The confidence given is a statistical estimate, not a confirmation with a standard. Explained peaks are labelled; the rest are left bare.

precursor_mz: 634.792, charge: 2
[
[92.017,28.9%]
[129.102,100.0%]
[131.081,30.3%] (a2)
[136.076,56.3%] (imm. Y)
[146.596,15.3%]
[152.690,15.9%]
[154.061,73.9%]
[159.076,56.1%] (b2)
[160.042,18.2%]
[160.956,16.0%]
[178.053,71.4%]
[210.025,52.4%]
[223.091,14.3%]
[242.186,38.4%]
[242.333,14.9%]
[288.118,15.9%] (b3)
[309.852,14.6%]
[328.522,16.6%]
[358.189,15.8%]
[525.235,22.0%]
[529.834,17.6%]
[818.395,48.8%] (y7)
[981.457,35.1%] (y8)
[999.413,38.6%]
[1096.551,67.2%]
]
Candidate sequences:
1. SAEYSAQIEDR (prob. 90%)
Mods: none
Molecular formula: C52H81N15O22
Share of listed intensity explained: 27%
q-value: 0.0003
Protein: C4-type zinc ribbon domain-containing protein (SAMN05444388_103218, A0A1M7DL79)
Species: Flavobacterium johnsoniae
Order taken from the database: S1-A2, S5-R11

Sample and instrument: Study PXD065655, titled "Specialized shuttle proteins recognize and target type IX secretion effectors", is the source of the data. The sample comes from Flavobacterium johnsoniae. The proteins underwent trypsin digestion. Which instrument? Q Exactive Plus. Where isotope peaks gave a fragment's charge, it was converted to its singly charged m/z.